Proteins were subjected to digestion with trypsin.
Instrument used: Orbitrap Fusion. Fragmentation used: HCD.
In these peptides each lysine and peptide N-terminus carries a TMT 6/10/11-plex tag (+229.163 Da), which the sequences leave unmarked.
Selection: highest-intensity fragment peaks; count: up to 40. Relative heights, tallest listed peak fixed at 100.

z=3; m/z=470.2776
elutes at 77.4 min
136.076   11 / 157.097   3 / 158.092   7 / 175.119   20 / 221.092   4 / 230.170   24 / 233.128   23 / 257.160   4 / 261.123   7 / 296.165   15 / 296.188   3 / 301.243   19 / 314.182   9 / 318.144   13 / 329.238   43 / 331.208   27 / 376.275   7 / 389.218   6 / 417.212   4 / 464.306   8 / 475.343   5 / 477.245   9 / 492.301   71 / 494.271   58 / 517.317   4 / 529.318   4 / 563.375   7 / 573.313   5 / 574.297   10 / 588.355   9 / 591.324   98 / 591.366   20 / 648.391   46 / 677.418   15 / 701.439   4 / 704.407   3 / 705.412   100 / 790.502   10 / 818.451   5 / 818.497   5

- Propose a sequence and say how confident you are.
  VYVGGLPYGVR [very strong, 99%]

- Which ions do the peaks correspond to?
  b5 (705.41), y5 (591.32), b2 (492.30), y4 (494.27), b4 (648.39), b1 (329.24), y3 (331.21), cleaved tag (230.17), PY-CO internal (233.13), b3 (591.37), y1 (175.12), a1 (301.24), a5 (677.42), y5²⁺ (296.17), PYG internal (318.14), imm(Y) (136.08), a6 (790.50), y5-NH3 (574.30), y3-NH3 (314.18), y4-NH3 (477.25), a2 (464.31), y1-NH3 (158.09), PY internal (261.12), a3 (563.38), b6 (818.50), y8 (818.45), YG internal (221.09), PYGV internal (417.21), y2-NH3 (257.16), y6 (704.41), VG internal (157.10)

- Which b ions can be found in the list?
  b1, b2, b3, b4, b5 and b6.

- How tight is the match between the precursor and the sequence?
  Theoretical m/z 470.2765; mass error +2.3 ppm.

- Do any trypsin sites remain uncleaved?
  No missed cleavages.

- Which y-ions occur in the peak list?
  y1, y3, y4, y5, y6 and y8.